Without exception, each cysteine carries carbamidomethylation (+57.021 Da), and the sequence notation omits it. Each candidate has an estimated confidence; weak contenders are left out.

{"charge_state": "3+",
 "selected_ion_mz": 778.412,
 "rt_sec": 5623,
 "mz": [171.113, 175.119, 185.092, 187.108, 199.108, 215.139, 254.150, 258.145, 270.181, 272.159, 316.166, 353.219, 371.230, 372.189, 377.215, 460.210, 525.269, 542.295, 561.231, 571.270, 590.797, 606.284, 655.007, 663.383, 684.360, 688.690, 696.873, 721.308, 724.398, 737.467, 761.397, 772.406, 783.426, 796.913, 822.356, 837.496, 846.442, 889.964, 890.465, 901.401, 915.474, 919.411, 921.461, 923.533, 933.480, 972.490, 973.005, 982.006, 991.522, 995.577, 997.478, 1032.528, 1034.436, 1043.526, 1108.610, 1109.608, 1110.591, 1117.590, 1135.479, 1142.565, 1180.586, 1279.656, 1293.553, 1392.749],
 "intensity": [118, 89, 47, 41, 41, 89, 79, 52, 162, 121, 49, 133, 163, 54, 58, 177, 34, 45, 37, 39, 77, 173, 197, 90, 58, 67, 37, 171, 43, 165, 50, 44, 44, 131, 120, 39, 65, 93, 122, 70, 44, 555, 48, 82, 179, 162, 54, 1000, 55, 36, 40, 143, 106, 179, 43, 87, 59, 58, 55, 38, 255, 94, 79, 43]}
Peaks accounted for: 175.119 (y1 +R) | 663.383 (y5) | 1279.656 (y11) | 1392.749 (y12 +L) | 696.873 (y12^2) | 761.397 (y13^2 +E) | 796.913 (y14^2 +A) | 846.442 (y15^2 +V) | 889.964 (y16^2 +S) | 933.480 (y17^2 +S) | 982.006 (y18^2 +P) | 1032.528 (y19^2 +T) | 688.690 (y19^3) | 1117.590 (y21^2 +GL) | 270.181 (b3 +VGL) | 371.230 (b4 +T) | 973.005 (y18-H2O^2) | 353.219 (b4-H2O) | 772.406 (parent-H2O^3) | 254.150 (internal-GLT-H2O) | 258.145 (internal-SVA) | 272.159 (internal-GLT) | 571.270 (internal-PSSVAE) | 890.465 (y16^2 iso1)
Candidate peptides: {"VGLTPSSVAELAHAGHE[Methyl]VFIER": 0.80}
Measured neutral mass: 2332.214 Da

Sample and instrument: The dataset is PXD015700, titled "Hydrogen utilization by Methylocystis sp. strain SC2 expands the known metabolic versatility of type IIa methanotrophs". The material is from Methylocystis hydrogenophila. The sample: strain: SC2; material: cells. Protease used: trypsin. The data come from Q Exactive.